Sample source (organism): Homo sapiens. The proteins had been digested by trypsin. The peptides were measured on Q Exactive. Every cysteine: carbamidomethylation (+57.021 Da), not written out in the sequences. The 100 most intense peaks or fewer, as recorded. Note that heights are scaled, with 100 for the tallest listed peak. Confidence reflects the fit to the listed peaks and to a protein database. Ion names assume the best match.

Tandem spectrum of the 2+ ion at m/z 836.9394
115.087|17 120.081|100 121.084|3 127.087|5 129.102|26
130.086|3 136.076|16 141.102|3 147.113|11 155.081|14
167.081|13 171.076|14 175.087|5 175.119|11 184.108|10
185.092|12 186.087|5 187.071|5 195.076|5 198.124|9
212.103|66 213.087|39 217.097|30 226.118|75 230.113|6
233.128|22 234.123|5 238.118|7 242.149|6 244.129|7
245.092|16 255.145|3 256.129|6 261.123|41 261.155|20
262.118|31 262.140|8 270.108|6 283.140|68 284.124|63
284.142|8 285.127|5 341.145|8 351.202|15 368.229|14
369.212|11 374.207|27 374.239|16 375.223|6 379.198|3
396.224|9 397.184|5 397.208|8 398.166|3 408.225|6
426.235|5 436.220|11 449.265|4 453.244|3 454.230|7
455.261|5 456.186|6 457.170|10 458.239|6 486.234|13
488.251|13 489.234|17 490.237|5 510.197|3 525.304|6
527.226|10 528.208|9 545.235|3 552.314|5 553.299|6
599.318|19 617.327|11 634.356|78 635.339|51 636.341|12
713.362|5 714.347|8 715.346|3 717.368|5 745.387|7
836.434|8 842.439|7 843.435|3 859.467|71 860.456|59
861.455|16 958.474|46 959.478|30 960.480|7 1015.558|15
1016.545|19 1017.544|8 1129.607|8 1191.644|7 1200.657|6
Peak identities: imm F (120.081); imm F M+1 (121.084); y1-H2O (129.102); y1-NH3 (130.086); imm Y (136.076); y1 (147.113); a2 (234.123); internal AIG (242.149); y2-NH3 (244.129); b2-NH3 (245.092); y2 (261.155); b2 (262.118); internal PNA (283.140); internal PNA M+1 (284.142); internal PYL (374.207); y3 (374.239); internal PNAI (396.224); internal NPNA (397.184); internal PNAIG (453.244); b4-NH3 (456.186); internal PYLN (488.251); b5-NH3 (527.226); internal PNAIGV (552.314); y5-NH3 (617.327); y5 (634.356); b7 (714.347); b7 M+1 (715.346); y7 (860.456); y7 M+1 (861.455); y9 (1016.545); y9 M+1 (1017.544); y10 (1129.607); y11 (1200.657)
Match: FNPNAIGVPQ(deam)PYLNK [75%]; FNPN(deam)AIGVPQPYLNK [10%]
Positional isomers that this scan does not fully resolve.
From protein: Cartilage intermediate layer protein 1 (CILP, O75339)
Position in protein: 842-856
Species: Homo sapiens